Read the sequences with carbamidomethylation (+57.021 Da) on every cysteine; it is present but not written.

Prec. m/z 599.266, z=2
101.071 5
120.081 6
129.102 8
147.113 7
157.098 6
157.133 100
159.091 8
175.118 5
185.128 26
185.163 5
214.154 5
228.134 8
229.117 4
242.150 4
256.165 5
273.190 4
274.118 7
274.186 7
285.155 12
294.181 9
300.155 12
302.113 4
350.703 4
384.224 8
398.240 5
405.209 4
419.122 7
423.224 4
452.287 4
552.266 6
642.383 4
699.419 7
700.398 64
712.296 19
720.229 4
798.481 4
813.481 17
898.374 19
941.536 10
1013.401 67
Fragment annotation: 147.11: y1 +K | 294.18: y2 +F | 423.22: y3 +E | 552.27: y4 +E | 712.30: y5 +C | 898.37: y6 +W | 1013.40: y7 +D | 185.13: b2 +AI | 300.16: b3 +D | 129.10: y1-H2O | 405.21: y3-H2O | 157.13: a2 | 229.12: ID internal | 274.12: DW-CO internal | 302.11: DW internal | 419.12: CEE internal | 120.08: imm. F | 159.09: imm. W
Sequences that fit:
#1 AIDWCEEFK 99%
Modified residues: only the fixed ones; Formula: C54H76N12O17S; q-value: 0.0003; Taxon: Marchantia polymorpha; Observed mass: 1196.517 Da; Order not fixed by the main ion series: A1-I2
Probably co-isolated: VGVQLPTVEVR, charge 2, m/z 598.85; its peaks: 157.10: b2 | 175.12: y1 | 256.17: b3 | 274.19: y2 | 384.22: b4 | 700.40: y6 | 813.48: y7 | 941.54: y8

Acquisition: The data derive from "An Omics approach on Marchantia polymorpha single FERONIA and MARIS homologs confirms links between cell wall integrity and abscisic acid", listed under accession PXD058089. Organism: Marchantia polymorpha. Recorded for this sample: run type: fraction series; material: thallus with rhizoids; pooled conditions: Tak-1, Tak-2, Mpfer-1, Mpmri-1; extract: strong cation exchange fractionation; fraction: SCX fraction 5. Proteins were digested with trypsin. How were the spectra acquired? On Q Exactive Plus, using HCD.